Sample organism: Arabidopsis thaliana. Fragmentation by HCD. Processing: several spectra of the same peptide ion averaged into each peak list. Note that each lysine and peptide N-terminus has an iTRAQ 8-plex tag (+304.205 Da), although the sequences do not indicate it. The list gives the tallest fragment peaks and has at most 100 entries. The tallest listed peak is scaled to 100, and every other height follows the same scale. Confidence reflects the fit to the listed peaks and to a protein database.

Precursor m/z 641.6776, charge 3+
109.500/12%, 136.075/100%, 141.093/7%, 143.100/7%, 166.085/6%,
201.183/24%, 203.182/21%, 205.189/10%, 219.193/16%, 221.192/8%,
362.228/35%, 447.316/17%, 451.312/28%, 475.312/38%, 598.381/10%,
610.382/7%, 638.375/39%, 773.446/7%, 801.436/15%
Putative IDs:
#1 GIYYVM[Oxidation]DYFK - 99%
Mods: oxidation on M6 | Formula: C78[13C]14H135N17[15N]2O23S | Theoretical neutral mass: 1922.0109 Da | Intensity explained: 73% | Backbone bonds with an ion: 6 of 9 | Protein match: Myrosinase 1 (TGG1, P37702) | Residues: 399-408 | Order taken from the database: V5-Y8
Annotated peaks: imm Y at 136.075, b1 at 362.228, a2 at 447.316, y1 at 451.312, b2 at 475.312, y2 at 598.381, a3 at 610.382, b3 at 638.375, a4 at 773.446, b4 at 801.436